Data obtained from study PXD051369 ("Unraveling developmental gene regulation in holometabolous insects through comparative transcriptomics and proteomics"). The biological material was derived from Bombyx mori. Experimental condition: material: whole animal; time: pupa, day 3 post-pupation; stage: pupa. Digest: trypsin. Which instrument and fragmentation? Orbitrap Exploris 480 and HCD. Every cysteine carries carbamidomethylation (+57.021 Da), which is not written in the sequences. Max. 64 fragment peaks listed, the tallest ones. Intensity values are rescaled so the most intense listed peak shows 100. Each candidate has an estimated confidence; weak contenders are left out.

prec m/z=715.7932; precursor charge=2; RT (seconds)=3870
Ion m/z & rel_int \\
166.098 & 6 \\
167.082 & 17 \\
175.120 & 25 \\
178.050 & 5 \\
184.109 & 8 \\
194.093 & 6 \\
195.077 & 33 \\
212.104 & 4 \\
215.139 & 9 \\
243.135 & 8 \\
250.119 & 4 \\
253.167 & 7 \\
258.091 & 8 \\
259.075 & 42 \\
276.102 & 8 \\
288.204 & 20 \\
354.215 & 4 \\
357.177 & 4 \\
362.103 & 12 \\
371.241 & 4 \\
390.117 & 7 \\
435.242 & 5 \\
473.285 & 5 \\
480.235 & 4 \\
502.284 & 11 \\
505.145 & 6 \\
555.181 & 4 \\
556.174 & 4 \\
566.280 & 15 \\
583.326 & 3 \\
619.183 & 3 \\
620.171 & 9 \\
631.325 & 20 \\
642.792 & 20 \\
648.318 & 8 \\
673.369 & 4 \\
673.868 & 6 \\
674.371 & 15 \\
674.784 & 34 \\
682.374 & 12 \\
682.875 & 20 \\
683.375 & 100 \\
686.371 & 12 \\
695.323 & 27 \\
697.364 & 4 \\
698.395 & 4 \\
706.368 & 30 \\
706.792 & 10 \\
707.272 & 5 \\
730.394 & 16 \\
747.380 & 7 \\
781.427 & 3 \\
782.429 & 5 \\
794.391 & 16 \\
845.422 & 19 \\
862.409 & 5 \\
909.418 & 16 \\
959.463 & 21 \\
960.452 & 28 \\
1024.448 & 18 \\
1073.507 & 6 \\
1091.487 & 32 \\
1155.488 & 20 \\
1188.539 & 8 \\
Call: QM[Oxidation]MDDVEMM[Oxidation]IR (fairly confident) / QM[Oxidation]MDDVEM[Oxidation]MIR (doubtful)
Mods: oxidation on M2 and oxidation on M9; Formula: C55H95N15O21S4; Precursor error: +0.6 ppm; Explained intensity: 47%; Bond coverage: 9 of 10; Observed mass: 1429.572 Da
Peak assignments, taking the likeliest candidate: y1+ = 175.120, y2+ = 288.204, y3+ = 435.242, y4+ = 566.280, y5+ = 695.323, y6+ = 794.391, y7+ = 909.418, y8+ = 1024.448, y9+ = 1155.488, b2+ = 276.102, y3-CH4SO+ = 371.241, y4-CH4SO+ = 502.284, y5-CH4SO+ = 631.325, y6-CH4SO+ = 730.394, y7-CH4SO+ = 845.422, y8-CH4SO+ = 960.452, y9-CH4SO+ = 1091.487, b2-CH4SO+ = 212.104, b2-H2O+ = 258.091, b2-NH3+ = 259.075, b3-NH3+ = 390.117, b4-NH3+ = 505.145, b5-H2O+ = 619.183, b5-NH3+ = 620.171, precursor-H2O++ = 706.792, MDD internal = 362.103
Apparently also in the isolation window: IEDNPDVNMDLR, charge 2, m/z 715.83; its peaks: b2+ = 243.135, y5+ = 648.318, y6+ = 747.380, y7+ = 862.409, y8+ = 959.463, y9+ = 1073.507, y10+ = 1188.539